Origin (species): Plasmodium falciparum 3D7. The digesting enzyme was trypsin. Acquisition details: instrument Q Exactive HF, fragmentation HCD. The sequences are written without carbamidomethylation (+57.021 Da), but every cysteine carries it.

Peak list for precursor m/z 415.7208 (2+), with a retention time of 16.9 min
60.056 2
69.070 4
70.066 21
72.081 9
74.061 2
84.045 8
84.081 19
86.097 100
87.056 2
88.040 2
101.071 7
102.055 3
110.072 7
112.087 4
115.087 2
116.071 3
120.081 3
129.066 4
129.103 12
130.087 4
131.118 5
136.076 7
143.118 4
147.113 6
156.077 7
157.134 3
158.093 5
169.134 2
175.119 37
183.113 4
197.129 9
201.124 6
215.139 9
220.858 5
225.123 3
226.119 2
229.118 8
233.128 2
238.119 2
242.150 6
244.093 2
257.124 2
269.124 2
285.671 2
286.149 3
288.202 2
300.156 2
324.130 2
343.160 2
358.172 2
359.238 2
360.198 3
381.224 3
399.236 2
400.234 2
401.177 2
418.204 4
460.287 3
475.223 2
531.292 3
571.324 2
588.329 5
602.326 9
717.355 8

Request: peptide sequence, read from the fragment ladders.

Since the precursor at m/z 415.7208 has charge 2+, its neutral mass is 829.427 Da.

Stepping through the y ions from the C-terminus, beginning from water plus a proton (19.018):
y1 175.119: +156.101 = R
y3 418.204: +243.085 = a gap, perhaps D + Q, or E + N, or G + W
y4 531.292: +113.088 = L/I
y5 602.326: +71.034 = A
y6 717.355: +115.029 = D
MH+ exceeds the last y ion by 113.08, corresponding to L/I

The b series is read from the N-terminus and starts from a proton (1.007):
b2 229.118: +228.111 = a gap, perhaps D + L/I, or E + V, or M + P
b3 300.156: +71.038 = A

The steps fix LDAL<243.085>R, where a mass stands for residues that they leave open. L stands for leucine or isoleucine, which have the same mass.

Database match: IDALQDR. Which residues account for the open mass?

243.085: QD, 243.086 by calculation
Its calculated mass is 829.429 Da, and the precursor gives 829.427.

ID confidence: 95%
Fragment assignments:
imm L/I: 86.097
y1: 175.119
y5: 602.326
y6: 717.355
b2: 229.118
imm Q-NH3: 84.045
imm Q: 101.071
a2: 201.124
internal LQ: 242.150
y1-NH3: 158.093
y3: 418.204
imm R-NH3: 112.087
y4: 531.292
b3: 300.156
internal QD: 244.093
y3-NH3: 401.177
imm D: 88.040